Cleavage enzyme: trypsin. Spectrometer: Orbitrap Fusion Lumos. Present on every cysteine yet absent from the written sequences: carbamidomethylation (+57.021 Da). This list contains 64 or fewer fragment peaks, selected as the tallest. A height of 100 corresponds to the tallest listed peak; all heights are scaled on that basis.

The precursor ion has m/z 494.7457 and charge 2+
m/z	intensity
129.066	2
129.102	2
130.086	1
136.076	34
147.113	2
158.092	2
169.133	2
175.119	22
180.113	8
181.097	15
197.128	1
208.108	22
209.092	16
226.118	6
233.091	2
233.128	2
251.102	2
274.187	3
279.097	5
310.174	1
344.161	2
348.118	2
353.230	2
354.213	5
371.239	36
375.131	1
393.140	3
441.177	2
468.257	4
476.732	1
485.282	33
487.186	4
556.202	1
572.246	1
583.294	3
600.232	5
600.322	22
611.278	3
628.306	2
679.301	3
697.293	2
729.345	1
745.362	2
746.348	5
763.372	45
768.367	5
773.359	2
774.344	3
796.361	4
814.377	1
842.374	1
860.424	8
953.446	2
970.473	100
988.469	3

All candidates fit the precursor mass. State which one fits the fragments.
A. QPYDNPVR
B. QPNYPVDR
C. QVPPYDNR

A = QPYDNPVR. Series b and y, matched ions: 8 for A, 5 for B and 3 for C.

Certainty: confident
What each peak is: 136.08 imm. Y | 158.09 y1-NH3 | 169.13 PV-CO internal | 175.12 y1 | 197.13 PV internal | 208.11 b2-H2O | 209.09 b2-NH3 | 226.12 b2 | 251.10 YD-CO internal | 274.19 y2 | 279.10 YD internal | 353.23 y3-H2O | 354.21 y3-NH3 | 371.24 y3 | 393.14 YDN internal | 468.26 y4-NH3 | 485.28 y4 | 487.19 b4-NH3 | 697.29 b6-H2O | 745.36 y6-H2O | 746.35 y6-NH3 | 763.37 y6 | 796.36 b7-H2O | 814.38 b7 | 860.42 y7